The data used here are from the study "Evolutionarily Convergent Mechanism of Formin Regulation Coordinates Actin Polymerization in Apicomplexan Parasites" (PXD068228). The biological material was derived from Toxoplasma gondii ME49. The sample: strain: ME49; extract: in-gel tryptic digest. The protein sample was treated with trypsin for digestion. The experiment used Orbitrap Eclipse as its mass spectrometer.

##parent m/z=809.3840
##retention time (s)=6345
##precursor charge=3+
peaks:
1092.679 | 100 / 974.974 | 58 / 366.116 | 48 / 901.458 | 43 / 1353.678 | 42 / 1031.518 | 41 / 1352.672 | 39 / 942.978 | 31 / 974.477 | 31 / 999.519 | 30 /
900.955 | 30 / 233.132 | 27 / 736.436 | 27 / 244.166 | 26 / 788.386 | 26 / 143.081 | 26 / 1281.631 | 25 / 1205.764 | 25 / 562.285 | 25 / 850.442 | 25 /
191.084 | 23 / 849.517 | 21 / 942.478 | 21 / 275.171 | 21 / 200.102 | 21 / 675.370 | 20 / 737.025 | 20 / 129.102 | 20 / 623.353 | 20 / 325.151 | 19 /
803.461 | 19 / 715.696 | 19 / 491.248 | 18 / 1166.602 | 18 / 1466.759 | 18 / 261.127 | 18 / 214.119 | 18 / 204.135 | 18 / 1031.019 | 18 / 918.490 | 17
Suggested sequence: SMM(+15.99)IM(+15.99)TSFIADTFDKIASEAGK
P(correct): 0.80
Competing matches: SM(+15.99)MIM(+15.99)TSFIADTFDKIASEAGK, 0.20
Neutral mass: 2425.130 Da
Peaks accounted for (best match): 129.10 y1-18, 191.08 a2, 204.14 y2, 275.17 y3, 366.12 b3, 491.25 y5, 562.29 y6, 675.37 y7, 803.46 y8, 850.44 y16(2+), 900.96 y17(2+), 901.46 y9-17, 918.49 y9, 942.48 y18-64(2+), 942.98 y18-64(2+) M+1, 974.48 y18(2+), 974.97 y18(2+) M+1, 1031.02 y19(2+), 1031.52 y19(2+) M+1, 1166.60 y11, 1281.63 y12, 1352.67 y13, 1353.68 y13 M+1